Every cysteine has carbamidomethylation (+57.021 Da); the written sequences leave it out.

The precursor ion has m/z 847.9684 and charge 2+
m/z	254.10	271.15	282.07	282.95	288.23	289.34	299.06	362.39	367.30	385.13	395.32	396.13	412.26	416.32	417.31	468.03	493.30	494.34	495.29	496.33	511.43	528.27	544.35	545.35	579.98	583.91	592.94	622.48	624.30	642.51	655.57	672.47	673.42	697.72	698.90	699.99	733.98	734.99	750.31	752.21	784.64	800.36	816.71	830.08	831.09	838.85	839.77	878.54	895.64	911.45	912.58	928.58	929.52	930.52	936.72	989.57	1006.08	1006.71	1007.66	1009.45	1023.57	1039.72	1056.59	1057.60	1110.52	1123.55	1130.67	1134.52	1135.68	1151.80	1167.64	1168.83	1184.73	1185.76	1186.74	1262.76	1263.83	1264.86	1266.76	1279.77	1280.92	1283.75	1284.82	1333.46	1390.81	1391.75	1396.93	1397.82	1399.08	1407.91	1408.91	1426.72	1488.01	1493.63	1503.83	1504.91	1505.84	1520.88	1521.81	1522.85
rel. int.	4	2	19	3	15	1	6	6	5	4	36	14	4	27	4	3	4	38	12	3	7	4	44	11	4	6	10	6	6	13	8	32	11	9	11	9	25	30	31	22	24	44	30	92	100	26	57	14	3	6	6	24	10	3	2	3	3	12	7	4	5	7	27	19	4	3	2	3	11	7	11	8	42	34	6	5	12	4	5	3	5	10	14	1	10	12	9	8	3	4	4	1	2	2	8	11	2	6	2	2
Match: not identified
Precursor neutral mass: 1693.922 Da

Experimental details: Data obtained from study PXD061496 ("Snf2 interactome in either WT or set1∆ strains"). The biological material was derived from Saccharomyces cerevisiae. Snf2-GFP nanobody pull-downs; proteins stacked in NuPAGE gel, in-gel trypsin digestion. Recorded for this sample: material: Snf2-GFP affinity purification; extract: GFP nanobody pull-down, in-gel trypsin digest. The digest was prepared with trypsin. Tandem mass spectra were obtained on Orbitrap Fusion. MS2 resolution: low (0.5 m/z tolerance).